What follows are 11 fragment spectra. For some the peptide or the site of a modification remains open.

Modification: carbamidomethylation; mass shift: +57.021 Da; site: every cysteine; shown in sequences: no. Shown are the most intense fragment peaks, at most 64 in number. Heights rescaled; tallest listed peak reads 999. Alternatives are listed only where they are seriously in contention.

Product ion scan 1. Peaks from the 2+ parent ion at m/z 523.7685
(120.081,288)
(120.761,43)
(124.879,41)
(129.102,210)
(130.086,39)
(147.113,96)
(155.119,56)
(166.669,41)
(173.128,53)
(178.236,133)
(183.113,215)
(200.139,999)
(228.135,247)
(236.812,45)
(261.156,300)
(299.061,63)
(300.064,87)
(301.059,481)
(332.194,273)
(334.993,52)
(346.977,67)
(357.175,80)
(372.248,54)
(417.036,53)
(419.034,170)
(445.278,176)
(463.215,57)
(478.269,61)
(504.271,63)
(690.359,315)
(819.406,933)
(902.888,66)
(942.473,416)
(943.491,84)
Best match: NLENMLANK (prob. 0.99)
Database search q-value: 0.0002
Observed mass: 1045.522 Da
Stretches of unproven order: N1-L2, N4-M5
Interpreted peaks: 200.14 a2, 819.41 y7, 690.36 y6, 261.16 y2, 332.19 y3, 228.14 b2, 129.10 y1-H2O, 445.28 y4, 147.11 y1, 357.18 b3, 130.09 y1-NH3

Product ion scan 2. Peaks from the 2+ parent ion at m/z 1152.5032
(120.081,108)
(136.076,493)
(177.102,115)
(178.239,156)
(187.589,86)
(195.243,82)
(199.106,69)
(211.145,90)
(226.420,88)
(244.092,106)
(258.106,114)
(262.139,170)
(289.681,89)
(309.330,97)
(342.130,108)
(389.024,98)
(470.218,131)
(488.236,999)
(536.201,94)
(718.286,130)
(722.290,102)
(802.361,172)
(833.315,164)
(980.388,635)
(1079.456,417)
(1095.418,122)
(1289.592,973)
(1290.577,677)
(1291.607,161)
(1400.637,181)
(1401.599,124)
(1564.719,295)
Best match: GFYDQEFQPIVFDDDPEDK (prob. 0.90)
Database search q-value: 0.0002
Observed mass: 2302.992 Da
Stretches of unproven order: G1-E6, F7-Q8, P9-I10, P16-E17, D18-K19
Interpreted peaks: 488.24 y4, 1289.59 y11, 980.39 y8, 136.08 imm. Y, 1079.46 y9, 1564.72 y13, 1400.64 y12-NH3, 262.14 y2, 833.32 y7, 718.29 y6, 177.10 a2, 120.08 imm. F, 342.13 internal DPE, 244.09 internal DQ, 536.20 internal YDQE, 211.15 internal PI

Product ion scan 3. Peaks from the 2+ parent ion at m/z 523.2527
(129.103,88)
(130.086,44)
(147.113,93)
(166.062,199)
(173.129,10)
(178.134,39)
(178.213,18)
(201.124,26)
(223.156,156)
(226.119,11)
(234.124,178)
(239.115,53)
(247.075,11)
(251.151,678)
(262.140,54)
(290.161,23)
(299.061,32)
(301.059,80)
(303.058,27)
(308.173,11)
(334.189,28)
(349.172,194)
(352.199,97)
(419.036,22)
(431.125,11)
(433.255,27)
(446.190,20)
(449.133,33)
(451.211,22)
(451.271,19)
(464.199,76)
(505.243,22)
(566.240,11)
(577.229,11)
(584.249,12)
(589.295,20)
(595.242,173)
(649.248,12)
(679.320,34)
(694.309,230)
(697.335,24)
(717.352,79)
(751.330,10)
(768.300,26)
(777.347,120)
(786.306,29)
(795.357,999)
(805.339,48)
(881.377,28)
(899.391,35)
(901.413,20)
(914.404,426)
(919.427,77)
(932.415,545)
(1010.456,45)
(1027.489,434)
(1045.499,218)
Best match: LHTVMDSDK (prob. 0.99)
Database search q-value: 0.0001
Observed mass: 1044.491 Da
Stretches of unproven order: none
Interpreted peaks: 795.36 y7, 251.15 b2, 932.42 y8, 914.40 y8-H2O, 694.31 y6, 1045.50 prec, 349.17 y3, 595.24 y5, 223.16 a2, 777.35 y7-H2O, 352.20 b3, 147.11 y1, 129.10 y1-H2O, 464.20 y4, 262.14 y2, 239.12 internal HT, 130.09 y1-NH3, 899.39 b8, 679.32 b6-H2O, 449.13 internal MDSD, 881.38 b8-H2O, 334.19 b3-H2O, 433.26 b4-H2O, 201.12 internal TV, 697.34 b6, 446.19 y4-H2O, 451.27 b4, 577.23 y5-H2O, 247.08 internal MD, 173.13 internal TV-CO

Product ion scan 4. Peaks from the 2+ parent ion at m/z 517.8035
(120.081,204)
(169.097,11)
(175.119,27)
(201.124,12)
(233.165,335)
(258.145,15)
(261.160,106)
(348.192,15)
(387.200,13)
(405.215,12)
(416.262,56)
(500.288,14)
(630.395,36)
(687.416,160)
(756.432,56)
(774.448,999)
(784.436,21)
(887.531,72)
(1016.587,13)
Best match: FLSGITGALR (prob. 0.99)
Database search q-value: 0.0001
Observed mass: 1033.592 Da
Stretches of unproven order: I5-T6, G7-L9
Interpreted peaks: 774.45 y8, 233.17 a2, 120.08 imm. F, 687.42 y7, 261.16 b2, 887.53 y9, 416.26 y4, 756.43 y8-H2O, 630.40 y6, 175.12 y1, 258.15 internal LSG, 348.19 b3, 500.29 b5-H2O, 387.20 b4-H2O, 405.22 b4, 201.12 internal LS

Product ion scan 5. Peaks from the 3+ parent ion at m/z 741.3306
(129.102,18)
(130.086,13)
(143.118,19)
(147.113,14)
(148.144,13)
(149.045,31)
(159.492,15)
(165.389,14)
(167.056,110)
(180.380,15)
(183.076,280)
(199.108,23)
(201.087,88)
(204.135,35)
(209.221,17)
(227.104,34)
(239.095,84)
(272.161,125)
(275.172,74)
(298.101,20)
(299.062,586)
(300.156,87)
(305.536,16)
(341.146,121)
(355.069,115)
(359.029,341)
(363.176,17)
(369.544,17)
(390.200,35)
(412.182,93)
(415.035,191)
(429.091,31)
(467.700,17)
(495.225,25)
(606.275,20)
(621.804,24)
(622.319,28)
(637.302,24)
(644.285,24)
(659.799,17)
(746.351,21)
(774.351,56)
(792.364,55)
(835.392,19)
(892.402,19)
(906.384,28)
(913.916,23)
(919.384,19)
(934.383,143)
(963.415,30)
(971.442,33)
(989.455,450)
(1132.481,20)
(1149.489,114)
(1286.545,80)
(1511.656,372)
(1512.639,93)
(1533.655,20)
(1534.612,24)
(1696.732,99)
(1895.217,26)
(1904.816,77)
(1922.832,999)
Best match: (ac)-SAVPENAPQHCPGTQSEDAGK (prob. 0.99)
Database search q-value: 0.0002
Observed mass: 2220.970 Da
Stretches of unproven order: S1-A2, P4-E5, N6-A7, P8-Q9, G13-Q15, S16-E17
Interpreted peaks: 1922.83 y18, 989.46 y10, 1511.66 y14, 183.08 b2-H2O, 272.16 a3, 341.15 internal PEN, 1149.49 y11, 1696.73 y16, 412.18 internal PENA, 201.09 b2, 300.16 b3, 1286.55 y12, 1904.82 y18-H2O, 275.17 y3, 390.20 y4, 204.14 y2, 227.10 internal PE, 971.44 y10-H2O, 495.23 y10²⁺, 199.11 internal PE-CO, 606.28 y6, 892.40 y9, 129.10 y1-H2O, 363.18 internal PQH, 147.11 y1, 130.09 y1-NH3

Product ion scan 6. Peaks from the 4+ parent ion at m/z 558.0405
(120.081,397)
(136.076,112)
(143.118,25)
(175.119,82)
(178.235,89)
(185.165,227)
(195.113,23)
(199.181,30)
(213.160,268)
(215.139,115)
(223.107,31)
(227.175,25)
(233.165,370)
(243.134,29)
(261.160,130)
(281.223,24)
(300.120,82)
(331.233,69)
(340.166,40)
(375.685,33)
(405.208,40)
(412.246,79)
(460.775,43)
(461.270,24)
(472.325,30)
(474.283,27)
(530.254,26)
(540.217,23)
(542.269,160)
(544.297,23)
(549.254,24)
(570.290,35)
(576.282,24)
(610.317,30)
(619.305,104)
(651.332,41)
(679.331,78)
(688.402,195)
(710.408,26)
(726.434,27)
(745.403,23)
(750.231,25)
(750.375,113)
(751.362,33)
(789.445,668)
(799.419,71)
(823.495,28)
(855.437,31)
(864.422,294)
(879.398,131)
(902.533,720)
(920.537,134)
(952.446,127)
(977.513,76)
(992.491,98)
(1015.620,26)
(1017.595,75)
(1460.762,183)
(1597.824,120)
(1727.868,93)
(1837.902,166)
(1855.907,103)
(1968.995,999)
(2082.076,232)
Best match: FLIEEHLQNILEAHHTER (prob. 0.99)
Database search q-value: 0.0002
Observed mass: 2228.133 Da
Stretches of unproven order: L7-Q8, N9-I10, T16-E17
Interpreted peaks: 1969.00 y16, 120.08 imm. F, 233.17 a2, 2082.08 y17, 1460.76 y12, 1837.90 y15-H2O, 542.27 y4, 879.40 y7, 261.16 b2, 1597.82 y13, 215.14 internal IE-CO, 750.38 y6, 619.31 y15³⁺, 1855.91 y15, 992.49 y8, 175.12 y1, 679.33 y5, 799.42 y13²⁺, 340.17 y5²⁺, 405.21 y3, 375.69 y6²⁺, 855.44 y14-NH3²⁺, 199.18 internal LI-CO, 610.32 y10²⁺, 243.13 internal IE, 227.18 internal LI, 576.28 y14³⁺

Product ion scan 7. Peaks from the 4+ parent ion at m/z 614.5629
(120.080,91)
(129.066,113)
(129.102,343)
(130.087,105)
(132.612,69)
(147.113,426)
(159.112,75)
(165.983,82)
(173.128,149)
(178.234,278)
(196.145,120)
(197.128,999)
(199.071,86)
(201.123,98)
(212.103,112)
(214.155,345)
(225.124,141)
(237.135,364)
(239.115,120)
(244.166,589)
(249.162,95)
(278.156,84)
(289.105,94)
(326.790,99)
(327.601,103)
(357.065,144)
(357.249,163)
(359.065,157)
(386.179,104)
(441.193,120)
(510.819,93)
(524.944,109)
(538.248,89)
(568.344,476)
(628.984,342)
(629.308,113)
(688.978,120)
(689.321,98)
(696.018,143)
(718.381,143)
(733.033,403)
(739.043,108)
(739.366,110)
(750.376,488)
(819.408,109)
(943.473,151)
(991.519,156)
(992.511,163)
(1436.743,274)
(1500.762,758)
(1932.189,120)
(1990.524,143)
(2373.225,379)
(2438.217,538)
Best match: QIESIFTHPDTQTNM(ox)KPNPLK (prob. 0.90)
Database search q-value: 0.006
Observed mass: 2454.222 Da
Stretches of unproven order: Q1-I5, T7-H8, P9-K16, P17-N18, P19-L20
Interpreted peaks: 750.38 y13²⁺, 568.34 y5, 147.11 y1, 214.16 a2, 129.10 y1-H2O, 628.98 y16³⁺, 357.25 y3, 718.38 b6, 225.12 b2-NH3, 441.19 b4-NH3, 130.09 y1-NH3, 386.18 internal FTH, 120.08 imm. F

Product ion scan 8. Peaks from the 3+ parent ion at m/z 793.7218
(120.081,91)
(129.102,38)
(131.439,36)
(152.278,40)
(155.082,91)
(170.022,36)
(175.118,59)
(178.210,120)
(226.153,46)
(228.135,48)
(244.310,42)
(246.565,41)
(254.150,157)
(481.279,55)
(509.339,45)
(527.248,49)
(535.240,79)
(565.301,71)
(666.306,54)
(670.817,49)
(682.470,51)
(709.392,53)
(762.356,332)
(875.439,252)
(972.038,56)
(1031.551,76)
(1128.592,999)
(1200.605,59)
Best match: GSEASLLQSCFAPGVINIDSEGK (prob. 0.60)
Observed mass: 2378.144 Da
Interpreted peaks: 1128.59 y11, 762.36 y7, 875.44 y8, 254.15 internal PGV, 155.08 internal PG, 120.08 imm. F, 535.24 y5, 1031.55 y10, 481.28 internal PGVIN, 527.25 b6-H2O, 228.14 internal IN, 129.10 y1-H2O

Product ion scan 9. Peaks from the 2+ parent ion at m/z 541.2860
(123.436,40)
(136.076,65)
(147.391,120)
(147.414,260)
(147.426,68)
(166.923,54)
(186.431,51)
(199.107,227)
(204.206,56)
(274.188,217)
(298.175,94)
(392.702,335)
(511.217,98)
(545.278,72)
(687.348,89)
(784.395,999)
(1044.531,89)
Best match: TPVPPSNDVR (prob. 0.90)
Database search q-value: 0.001
Observed mass: 1080.557 Da
Stretches of unproven order: T1-P2, P5-D8, V9-R10
Interpreted peaks: 784.40 y7, 392.70 y7²⁺, 199.11 b2, 274.19 y2, 511.22 internal PPSND, 298.18 b3, 687.35 y6

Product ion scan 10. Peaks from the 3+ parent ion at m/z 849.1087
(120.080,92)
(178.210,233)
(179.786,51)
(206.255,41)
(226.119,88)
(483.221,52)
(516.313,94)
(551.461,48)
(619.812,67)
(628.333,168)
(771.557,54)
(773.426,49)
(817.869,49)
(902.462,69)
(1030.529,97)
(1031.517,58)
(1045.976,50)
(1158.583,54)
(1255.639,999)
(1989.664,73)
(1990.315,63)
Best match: STTPLNTVVMFVPQQEAWIVER (prob. 0.90)
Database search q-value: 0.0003
Observed mass: 2544.304 Da
Stretches of unproven order: S1-V12, A17-W18, I19-R22
Interpreted peaks: 1255.64 y10, 628.33 y10²⁺, 1030.53 y8, 516.31 y4, 120.08 imm. F, 226.12 internal PQ, 902.46 y7, 619.81 y10-NH3²⁺, 1158.58 y9, 483.22 internal PQQE, 773.43 y6

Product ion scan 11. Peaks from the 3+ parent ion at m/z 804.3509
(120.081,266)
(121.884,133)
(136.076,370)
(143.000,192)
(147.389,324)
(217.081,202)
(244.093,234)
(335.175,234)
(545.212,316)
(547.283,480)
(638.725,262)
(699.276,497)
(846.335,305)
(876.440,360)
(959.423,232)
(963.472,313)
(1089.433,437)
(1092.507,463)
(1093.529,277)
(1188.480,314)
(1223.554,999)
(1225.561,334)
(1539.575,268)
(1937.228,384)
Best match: HMGNQMFNEVMESTLDERDK (prob. 0.90)
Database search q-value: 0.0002
Observed mass: 2410.031 Da
Stretches of unproven order: H1-M6, N8-E9, T14-D16, E17-K20
Interpreted peaks: 1223.55 y10, 699.28 b6, 547.28 y4, 1092.51 y9, 1089.43 b9, 876.44 y7, 545.21 b9²⁺, 1188.48 b10, 963.47 y8, 846.34 b7, 120.08 imm. F, 244.09 internal NE, 217.08 internal ES

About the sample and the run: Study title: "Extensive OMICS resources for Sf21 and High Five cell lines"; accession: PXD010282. Species in the dataset: Spodoptera frugiperda and Trichoplusia ni. Protease: trypsin. The peak lists were processed by MaxQuant, which moves fragments of known charge to their 1+ m/z.